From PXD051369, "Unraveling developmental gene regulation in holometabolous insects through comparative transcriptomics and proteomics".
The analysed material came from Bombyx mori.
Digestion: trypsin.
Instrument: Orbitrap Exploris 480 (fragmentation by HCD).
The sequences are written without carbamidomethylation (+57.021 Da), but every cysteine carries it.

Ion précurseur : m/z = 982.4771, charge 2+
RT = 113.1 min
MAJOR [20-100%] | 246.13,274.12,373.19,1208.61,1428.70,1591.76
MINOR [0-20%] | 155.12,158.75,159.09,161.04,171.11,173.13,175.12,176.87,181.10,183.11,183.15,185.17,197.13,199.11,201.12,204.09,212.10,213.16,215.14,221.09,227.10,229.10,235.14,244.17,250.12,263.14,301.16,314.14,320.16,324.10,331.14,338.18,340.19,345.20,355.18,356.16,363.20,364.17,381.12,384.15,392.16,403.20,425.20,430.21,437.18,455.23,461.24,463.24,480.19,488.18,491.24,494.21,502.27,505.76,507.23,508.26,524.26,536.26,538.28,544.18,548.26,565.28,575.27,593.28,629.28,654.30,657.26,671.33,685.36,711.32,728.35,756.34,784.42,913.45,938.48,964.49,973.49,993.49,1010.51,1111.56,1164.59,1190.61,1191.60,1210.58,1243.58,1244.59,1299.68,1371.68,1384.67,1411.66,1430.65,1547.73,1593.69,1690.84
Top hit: CLVYGYPTPEIFWYR (prob. 99%)
Modified residues: only the fixed ones | Formula: C96H130N20O23S | Precursor error: +3.0 ppm | Backbone bonds with an ion: 12 of 14 | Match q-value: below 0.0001
Peak identities: 175.12: y1 +R | 338.18: y2 +Y | 524.26: y3 +W | 671.33: y4 +F | 784.42: y5 +I | 1010.51: y7 +PE | 505.76: y7²⁺ | 1111.56: y8 +T | 1208.61: y9 +P | 1371.68: y10 +Y | 1428.70: y11 +G | 1591.76: y12 +Y | 1690.84: y13 +V | 274.12: b2 +CL | 373.19: b3 +V | 536.26: b4 +Y | 593.28: b5 +G | 756.34: b6 +Y | 507.23: y3-NH3 | 654.30: y4-NH3 | 993.49: y7-NH3 | 1190.61: y9-H2O | 1411.66: y11-NH3 | 355.18: b3-H2O | 575.27: b5-H2O | 246.13: a2 | 345.20: a3 | 508.26: a4 | 565.28: a5 | 728.35: a6 | 171.11: int PT-CO | 181.10: int PT-H2O | 185.17: int LV-CO | 199.11: int PT | 213.16: int LV | 221.09: int YG | 227.10: int PE | 235.14: int VY-CO | 263.14: int VY | 320.16: int VYG | 340.19: int PEI | 384.15: int YGY | 425.20: int PTPE | 685.36: int PTPEIF | 159.09: imm. W